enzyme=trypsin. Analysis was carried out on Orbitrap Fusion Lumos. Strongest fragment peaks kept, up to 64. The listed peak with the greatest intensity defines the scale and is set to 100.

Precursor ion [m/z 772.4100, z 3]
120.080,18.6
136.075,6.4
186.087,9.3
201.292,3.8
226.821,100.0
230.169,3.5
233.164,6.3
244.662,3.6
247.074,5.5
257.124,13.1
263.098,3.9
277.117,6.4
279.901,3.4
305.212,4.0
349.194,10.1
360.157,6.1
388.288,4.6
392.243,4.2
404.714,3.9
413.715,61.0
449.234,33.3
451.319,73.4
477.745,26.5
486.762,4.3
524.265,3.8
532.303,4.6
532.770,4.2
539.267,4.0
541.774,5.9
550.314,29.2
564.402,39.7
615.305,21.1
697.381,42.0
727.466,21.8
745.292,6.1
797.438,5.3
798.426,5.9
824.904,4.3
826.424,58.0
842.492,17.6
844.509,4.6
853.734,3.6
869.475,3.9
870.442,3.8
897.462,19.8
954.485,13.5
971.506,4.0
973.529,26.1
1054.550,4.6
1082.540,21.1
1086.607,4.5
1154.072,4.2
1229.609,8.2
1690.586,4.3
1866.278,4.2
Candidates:
#1 (+304.21)-SSAFEAGQFIMDYLK(+304.21): 99%
Modified residues: a TMTpro tag on the N-terminus and a TMTpro tag on K15; Chemical formula: C94[13C]14H165N19[15N]4O30S; Share of listed intensity explained: 57%; Bond coverage: 13 of 14; Measured neutral mass: 2314.208 Da; Order taken from the database: S2-A3
Fragment assignments: 120.080 [imm(F)] | 136.075 [imm(Y)] | 186.087 [internal-GQ] | 247.074 [internal-MD] | 257.124 [internal-AGQ] | 277.117 [internal-FE] | 305.212 [whole tag] | 360.157 [internal-IMD] | 392.243 [b1] | 451.319 [y1] | 532.303 [b3-18] | 550.314 [b3] | 564.402 [y2] | 697.381 [b4] | 727.466 [y3] | 798.426 [a5] | 826.424 [b5] | 842.492 [y4] | 897.462 [b6] | 954.485 [b7] | 973.529 [y5] | 1054.550 [a8] | 1082.540 [b8] | 1086.607 [y6] | 1229.609 [b9]